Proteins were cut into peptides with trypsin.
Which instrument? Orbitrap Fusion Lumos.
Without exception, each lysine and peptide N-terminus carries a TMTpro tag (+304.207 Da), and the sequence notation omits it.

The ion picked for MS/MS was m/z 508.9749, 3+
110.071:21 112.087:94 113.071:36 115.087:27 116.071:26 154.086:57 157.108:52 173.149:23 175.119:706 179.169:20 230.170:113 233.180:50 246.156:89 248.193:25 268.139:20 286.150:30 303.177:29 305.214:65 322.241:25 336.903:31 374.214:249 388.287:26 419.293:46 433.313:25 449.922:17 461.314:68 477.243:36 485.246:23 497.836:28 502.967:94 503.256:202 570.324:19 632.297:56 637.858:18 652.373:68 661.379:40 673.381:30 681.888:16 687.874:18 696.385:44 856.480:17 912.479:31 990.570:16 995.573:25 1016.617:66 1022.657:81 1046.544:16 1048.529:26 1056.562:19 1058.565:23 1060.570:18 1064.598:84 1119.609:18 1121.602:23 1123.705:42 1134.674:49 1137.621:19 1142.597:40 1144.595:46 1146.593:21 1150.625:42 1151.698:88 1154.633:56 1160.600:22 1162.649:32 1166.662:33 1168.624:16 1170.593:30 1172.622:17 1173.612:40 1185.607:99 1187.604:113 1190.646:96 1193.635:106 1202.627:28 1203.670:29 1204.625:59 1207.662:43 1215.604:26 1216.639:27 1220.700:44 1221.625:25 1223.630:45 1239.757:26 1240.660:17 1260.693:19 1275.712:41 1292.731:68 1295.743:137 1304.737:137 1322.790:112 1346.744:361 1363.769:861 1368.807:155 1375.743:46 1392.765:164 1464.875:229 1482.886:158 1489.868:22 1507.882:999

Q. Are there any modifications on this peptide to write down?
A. None to report.

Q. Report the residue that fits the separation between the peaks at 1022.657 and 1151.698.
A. That is a gap of 129.041, so it matches glutamate (E) (residue mass 129.043).

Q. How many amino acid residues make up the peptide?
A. 7 amino acid residues.

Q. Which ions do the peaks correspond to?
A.
y1 +R 175.119
y2 +Q 303.177
y3 +A 374.214
y4 +E 503.256
y5 +E 632.297
y6 +K 1064.598
b1 +R 461.314
b3 +KE 1022.657
b4 +E 1151.698
y1-H2O 157.108
y2-NH3 286.150
y4-H2O 485.246
b4-NH3 1134.674
a4 1123.705
prec-H2O^3 502.967
immonium R-NH3 112.087
cleaved tag 305.214

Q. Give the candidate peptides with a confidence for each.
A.
1. RKEEAQR: high, 99%

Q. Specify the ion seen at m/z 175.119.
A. Peak at m/z 175.119, assigned y1: the last residue (R), charge 1+.